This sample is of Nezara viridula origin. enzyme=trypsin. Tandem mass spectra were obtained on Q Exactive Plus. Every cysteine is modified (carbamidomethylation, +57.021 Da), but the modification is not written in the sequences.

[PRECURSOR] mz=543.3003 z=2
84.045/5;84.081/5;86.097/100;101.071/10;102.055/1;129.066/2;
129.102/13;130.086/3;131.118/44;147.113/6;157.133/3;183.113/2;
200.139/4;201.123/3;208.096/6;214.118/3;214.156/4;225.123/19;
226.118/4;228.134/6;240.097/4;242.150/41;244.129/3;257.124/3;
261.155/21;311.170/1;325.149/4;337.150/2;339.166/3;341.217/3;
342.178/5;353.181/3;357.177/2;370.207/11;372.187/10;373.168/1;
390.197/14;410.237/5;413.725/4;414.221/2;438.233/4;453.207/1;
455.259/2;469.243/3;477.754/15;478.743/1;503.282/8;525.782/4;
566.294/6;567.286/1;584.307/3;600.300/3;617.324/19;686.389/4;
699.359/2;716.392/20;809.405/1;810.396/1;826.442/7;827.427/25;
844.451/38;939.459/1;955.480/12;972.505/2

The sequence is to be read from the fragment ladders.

Precursor neutral mass is 1084.586 Da (m/z 543.3003, charge state 2+).

y ladder (C-terminus first), start = water + proton (19.018):
y1 147.113: +128.095 = K
y2 261.155: +114.042 = N
y3 390.197: +129.042 = E
y4 503.282: +113.085 = L/I
y5 617.324: +114.042 = N
y6 716.392: +99.068 = V
y7 844.451: +128.059 = Q
y8 972.505: +128.054 = Q
Intact peptide (MH+) less the final y ion: 113.09 = L/I

b series, read from the N-terminus, beginning at a proton (1.007):
b2 242.150: +241.143 = perhaps L/I + Q (order unknown)
b3 370.207: +128.057 = Q

The peptide LQQVNIENK is the match, with a theoretical mass of 1084.588 Da. The masses do not tell L from I, so that choice is not read from the ladders.

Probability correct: 0.99
Ions assigned: 84.045 imm E-H2O, 84.081 imm K-NH3, 86.097 imm L/I, 101.071 imm Q, 102.055 imm E, 129.102 y1-H2O, 130.086 y1-NH3, 147.113 y1, 200.139 int QV-CO, 214.118 int VN, 214.156 a2, 225.123 b2-NH3, 228.134 int QV, 242.150 b2, 244.129 y2-NH3, 257.124 int QQ, 261.155 y2, 339.166 int NIE-H2O, 342.178 int QVN, 353.181 b3-NH3, 357.177 int NIE, 370.207 b3, 372.187 y3-H2O, 373.168 y3-NH3, 390.197 y3, 413.725 y7-H2O²⁺, 455.259 int QVNI, 477.754 y8-H2O²⁺, 503.282 y4, 566.294 b5-NH3, 600.300 y5-NH3, 617.324 y5, 699.359 y6-NH3, 716.392 y6, 826.442 y7-H2O, 827.427 y7-NH3, 844.451 y7, 955.480 y8-NH3, 972.505 y8